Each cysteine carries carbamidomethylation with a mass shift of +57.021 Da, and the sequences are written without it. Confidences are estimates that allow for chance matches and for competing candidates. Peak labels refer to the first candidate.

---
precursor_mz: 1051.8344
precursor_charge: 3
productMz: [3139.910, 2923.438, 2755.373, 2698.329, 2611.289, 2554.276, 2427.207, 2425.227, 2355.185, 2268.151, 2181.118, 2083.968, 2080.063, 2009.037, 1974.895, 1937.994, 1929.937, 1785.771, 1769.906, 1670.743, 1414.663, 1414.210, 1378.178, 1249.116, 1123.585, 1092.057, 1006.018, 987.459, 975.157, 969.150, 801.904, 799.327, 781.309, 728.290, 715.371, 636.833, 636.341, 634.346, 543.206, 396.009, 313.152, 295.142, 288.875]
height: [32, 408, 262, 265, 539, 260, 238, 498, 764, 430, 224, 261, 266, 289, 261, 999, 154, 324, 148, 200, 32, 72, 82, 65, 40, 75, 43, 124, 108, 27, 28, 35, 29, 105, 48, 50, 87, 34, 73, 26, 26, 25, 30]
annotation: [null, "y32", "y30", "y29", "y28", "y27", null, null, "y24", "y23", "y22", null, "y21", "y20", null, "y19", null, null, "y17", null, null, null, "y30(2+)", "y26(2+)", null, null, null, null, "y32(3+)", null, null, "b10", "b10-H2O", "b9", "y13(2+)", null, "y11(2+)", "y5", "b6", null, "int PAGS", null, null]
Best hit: DDPAGSGGAASSTAAPAPAATGTPPSAERPPHQR - confident
Precursor mass error: -1.8 ppm; Protein: 1,4-alpha-glucan branching enzyme GlgB (glgB, A0ABY3YZ73); Taxon: Streptomyces rimosus; Observed mass: 3152.481 Da

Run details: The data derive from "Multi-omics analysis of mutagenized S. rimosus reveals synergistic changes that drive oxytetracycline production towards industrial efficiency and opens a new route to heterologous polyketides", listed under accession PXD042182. Material from Streptomyces rimosus subsp. rimosus was analysed. Sample conditions: material: cells. Digestion of the proteins employed trypsin. The mass spectrometer used for acquisition was Q Exactive HF. The peak lists were processed by MaxQuant, which moves fragments of known charge to their 1+ m/z.